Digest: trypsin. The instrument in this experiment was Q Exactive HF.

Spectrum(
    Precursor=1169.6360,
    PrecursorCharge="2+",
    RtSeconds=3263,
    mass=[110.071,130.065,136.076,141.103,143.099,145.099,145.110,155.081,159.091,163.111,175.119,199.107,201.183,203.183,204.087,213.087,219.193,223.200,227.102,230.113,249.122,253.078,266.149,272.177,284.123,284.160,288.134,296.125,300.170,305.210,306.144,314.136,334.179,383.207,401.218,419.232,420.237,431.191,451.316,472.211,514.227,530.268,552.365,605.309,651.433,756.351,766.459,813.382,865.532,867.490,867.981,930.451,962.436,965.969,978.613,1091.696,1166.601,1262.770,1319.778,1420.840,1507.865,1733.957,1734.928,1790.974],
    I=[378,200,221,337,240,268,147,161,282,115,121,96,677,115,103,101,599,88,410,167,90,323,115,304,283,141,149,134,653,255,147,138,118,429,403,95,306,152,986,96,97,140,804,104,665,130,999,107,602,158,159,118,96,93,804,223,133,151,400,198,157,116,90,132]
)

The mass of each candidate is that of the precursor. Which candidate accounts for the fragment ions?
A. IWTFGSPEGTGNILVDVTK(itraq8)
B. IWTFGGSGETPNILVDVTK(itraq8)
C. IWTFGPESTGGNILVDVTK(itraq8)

Choice C (IWTFGPESTGGNILVDVTK(itraq8)). For the b and y ions, the match counts are 15 for A, 13 for B and 17 for C.

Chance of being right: 99%
Annotated peaks: 155.081 is GP internal | 159.091 is immonium W | 199.107 is PE-CO internal | 227.102 is PE internal | 249.122 is TF internal | 272.177 is a2 | 284.123 is GPE internal | 288.134 is WT internal | 296.125 is PES-H2O internal | 300.170 is b2 | 305.210 is cleaved tag | 306.144 is TFG internal | 314.136 is PES internal | 383.207 is b3-H2O | 401.218 is b3 | 431.191 is FGPE internal | 451.316 is y1 | 530.268 is b4-H2O | 552.365 is y2 | 605.309 is b5 | 651.433 is y3 | 766.459 is y4 | 813.382 is b7-H2O | 865.532 is y5 | 867.490 is y14++ | 978.613 is y6 | 1091.696 is y7 | 1262.770 is y9 | 1319.778 is y10 | 1420.840 is y11 | 1507.865 is y12 | 1733.957 is y14 | 1790.974 is y15